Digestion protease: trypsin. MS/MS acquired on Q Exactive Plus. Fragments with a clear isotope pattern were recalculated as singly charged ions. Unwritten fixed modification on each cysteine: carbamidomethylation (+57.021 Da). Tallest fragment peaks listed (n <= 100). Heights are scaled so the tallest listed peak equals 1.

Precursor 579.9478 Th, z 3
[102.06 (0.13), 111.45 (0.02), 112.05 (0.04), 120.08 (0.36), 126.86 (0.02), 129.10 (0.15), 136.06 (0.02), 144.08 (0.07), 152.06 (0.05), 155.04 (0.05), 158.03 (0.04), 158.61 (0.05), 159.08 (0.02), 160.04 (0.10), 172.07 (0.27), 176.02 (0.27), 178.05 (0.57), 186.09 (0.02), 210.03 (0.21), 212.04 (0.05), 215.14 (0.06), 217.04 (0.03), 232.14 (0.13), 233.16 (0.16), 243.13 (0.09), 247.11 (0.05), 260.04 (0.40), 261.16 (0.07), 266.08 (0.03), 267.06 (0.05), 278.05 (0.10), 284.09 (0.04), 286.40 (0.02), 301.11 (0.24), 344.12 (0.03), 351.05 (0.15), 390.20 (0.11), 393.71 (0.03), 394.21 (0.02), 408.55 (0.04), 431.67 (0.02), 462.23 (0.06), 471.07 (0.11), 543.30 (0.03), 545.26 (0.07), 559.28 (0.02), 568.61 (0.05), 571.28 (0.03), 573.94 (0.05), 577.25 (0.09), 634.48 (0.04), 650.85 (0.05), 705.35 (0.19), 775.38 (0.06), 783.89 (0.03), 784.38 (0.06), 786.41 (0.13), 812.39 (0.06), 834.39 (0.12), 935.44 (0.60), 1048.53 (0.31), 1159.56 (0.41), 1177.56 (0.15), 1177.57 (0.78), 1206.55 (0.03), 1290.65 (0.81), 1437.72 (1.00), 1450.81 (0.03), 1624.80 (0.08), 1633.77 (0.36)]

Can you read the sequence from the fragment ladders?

The precursor sits at m/z 579.9478 with charge 3+, so the neutral mass is 1736.822 Da.

The y ions, taken from the C-terminus, build up from water plus a proton (19.018):
y2 232.14: +213.12 = a gap that could be G + R, or N + V
y4 462.23: +230.09 = a gap that could be E + T, or M + V
y5 577.25: +115.02 = D
y6 705.35: +128.10 = K
y7 834.39: +129.04 = E
y8 935.44: +101.05 = T
y9 1048.53: +113.09 = L/I
y10 1177.57: +129.04 = E
y11 1290.65: +113.08 = L/I
y12 1437.72: +147.07 = F
How far from the last y ion to MH+? 300.11 = a gap that could be H + Y, or N + W

The b series is read from the N-terminus and starts from a proton (1.007):
b2 172.07: +171.06 = a gap that could be G + N
b3 301.11: +129.04 = E

The steps fix [gap 171.06]EFLELTEKD[gap 230.09][gap 213.12], where a mass stands for residues that they leave open. L = Leu or Ile.

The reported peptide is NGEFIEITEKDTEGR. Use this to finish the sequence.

Gap 171.06 -> NG (171.064)
Gap 230.09 -> TE (230.090)
Gap 213.12 -> GR (213.123)
Peptide mass: 1736.822 Da (calculated).

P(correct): 99%
Peaks accounted for:
imm(E) 102.06
imm(F) 120.08
a2 144.08
b2-NH3 155.04
b2 172.07
int(IT) 215.14
y2 232.14
int(FI-CO) 233.16
int(IE) 243.13
int(FI) 261.16
b3-NH3 284.09
b3 301.11
int(EFI) 390.20
y4 462.23
parent-H2O³⁺ 573.94
y5 577.25
y6 705.35
y13-NH3²⁺ 775.38
y13²⁺ 783.89
y14²⁺ 812.39
y7 834.39
y8 935.44
y9 1048.53
y10-H2O 1159.56
y10 1177.57
y11 1290.65
y12 1437.72